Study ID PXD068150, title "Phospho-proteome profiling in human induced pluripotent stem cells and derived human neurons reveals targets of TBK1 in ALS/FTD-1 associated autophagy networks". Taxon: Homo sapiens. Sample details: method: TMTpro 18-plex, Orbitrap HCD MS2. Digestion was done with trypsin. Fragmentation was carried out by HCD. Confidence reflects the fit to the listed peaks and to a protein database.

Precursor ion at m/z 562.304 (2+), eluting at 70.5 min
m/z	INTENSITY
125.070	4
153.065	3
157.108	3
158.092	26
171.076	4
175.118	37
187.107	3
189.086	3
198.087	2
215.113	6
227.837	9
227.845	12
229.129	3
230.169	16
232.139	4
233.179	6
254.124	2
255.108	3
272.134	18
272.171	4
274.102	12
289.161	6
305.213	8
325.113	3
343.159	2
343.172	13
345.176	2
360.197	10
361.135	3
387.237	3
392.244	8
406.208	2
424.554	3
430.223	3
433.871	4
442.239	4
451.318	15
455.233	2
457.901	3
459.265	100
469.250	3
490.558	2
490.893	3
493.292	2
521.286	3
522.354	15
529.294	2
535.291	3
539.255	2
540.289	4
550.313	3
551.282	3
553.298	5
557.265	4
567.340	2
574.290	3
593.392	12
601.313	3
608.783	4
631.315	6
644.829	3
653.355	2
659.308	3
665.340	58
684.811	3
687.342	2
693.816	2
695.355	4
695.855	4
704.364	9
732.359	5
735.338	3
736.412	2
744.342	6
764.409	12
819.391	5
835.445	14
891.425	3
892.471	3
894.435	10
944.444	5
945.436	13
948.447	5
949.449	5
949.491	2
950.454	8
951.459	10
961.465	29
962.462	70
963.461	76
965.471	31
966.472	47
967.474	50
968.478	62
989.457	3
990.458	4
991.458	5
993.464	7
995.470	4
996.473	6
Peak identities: 175.118 [y1 +R] | 232.139 [y2 +G] | 289.161 [y3 +G] | 360.197 [y4 +A] | 459.265 [y5 +V] | 574.290 [y6 +D] | 631.315 [y7 +G] | 732.359 [y8 +T] | 392.244 [b1 +[TMTpro]-S] | 493.292 [b2 +T] | 550.313 [b3 +G] | 665.340 [b4 +D] | 764.409 [b5 +V] | 835.445 [b6 +A] | 892.471 [b7 +G] | 949.491 [b8 +G] | 157.108 [y1-H2O] | 158.092 [y1-NH3] | 215.113 [y2-NH3] | 272.134 [y3-NH3] | 343.172 [y4-NH3] | 442.239 [y5-NH3] | 557.265 [y6-NH3] | 736.412 [a5] | 553.298 [parent-H2O^2] | 274.102 [TGD internal] | 343.159 [GDVA internal] | 305.213 [tag ion]
Ranking:
  [TMTpro]-STGDVAGGR: 99%
Formula: C39[13C]7H79N13[15N]2O17; Calculated monoisotopic mass: 1122.5954 Da; Bond coverage: 8 of 8; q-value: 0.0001; From protein: Dipeptidyl peptidase 3 (DPP3, Q9NY33); Position in protein: 630-638; Organism: Homo sapiens; Order not fixed by the main ion series: none